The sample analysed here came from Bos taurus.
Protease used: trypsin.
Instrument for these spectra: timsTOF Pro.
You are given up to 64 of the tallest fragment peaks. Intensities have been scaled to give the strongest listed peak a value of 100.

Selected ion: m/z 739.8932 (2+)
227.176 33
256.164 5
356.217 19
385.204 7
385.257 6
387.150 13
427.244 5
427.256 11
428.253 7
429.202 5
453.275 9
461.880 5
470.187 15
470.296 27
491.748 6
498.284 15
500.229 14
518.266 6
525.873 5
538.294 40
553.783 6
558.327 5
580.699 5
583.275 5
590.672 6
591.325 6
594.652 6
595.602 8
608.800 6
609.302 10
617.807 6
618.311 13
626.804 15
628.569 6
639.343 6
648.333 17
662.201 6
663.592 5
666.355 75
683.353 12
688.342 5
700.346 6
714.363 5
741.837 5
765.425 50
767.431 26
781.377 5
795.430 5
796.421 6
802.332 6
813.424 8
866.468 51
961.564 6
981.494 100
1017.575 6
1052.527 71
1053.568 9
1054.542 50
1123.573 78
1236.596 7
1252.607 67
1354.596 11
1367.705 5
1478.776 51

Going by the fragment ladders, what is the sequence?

From precursor m/z 739.8932 and charge 2+, the neutral mass comes to 1477.772 Da.

Take water plus a proton (19.018) as the start and read the y series from the C-terminus:
y? 538.294: +519.276 = a gap, not read here
y? 666.355: +128.061 = Q
y? 765.425: +99.070 = V
y? 866.468: +101.043 = T
y? 981.494: +115.026 = D
y? 1052.527: +71.033 = A
y? 1123.573: +71.046 = A
y? 1252.607: +129.034 = E
From the last y ion to the whole peptide (MH+): 226.17 = tentatively L/I + L/I

b series from the N-terminal end, starting value H+ (1.007):
b2 227.176: +226.169 = tentatively L/I + L/I
b3 356.217: +129.041 = E
b4 427.256: +71.039 = A
b5 498.284: +71.028 = A
b7 714.363: +216.079 = maybe D + T, or E + S; order not shown
b8 813.424: +99.061 = V

What the steps support is <226.169>EAADTVQ<519.276>; they leave the rest open.

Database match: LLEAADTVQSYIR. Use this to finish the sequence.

Gap 226.169 -> LL (226.168)
Gap 519.276 -> SYIR (519.281)
Calculated mass 1477.778 Da; observed 1477.772 Da.

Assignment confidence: confident, 99%
Fragment annotation:
mz,ion
981.494,y8
1123.573,y10
666.355,y5
1052.527,y9
1252.607,y11
866.468,y7
1478.776,precursor
765.425,y6
538.294,y4
227.176,b2
470.296,a5
356.217,b3
648.333,y5-H2O
626.804,y11 2+
498.284,b5
618.311,y11-NH3 2+
387.150,EAAD internal
683.353,y12 2+
427.256,b4
813.424,b8
385.204,LEAA internal
518.266,y9-NH3 2+
553.783,y10-NH3 2+
617.807,y11-H2O 2+
795.430,b8-H2O
714.363,b7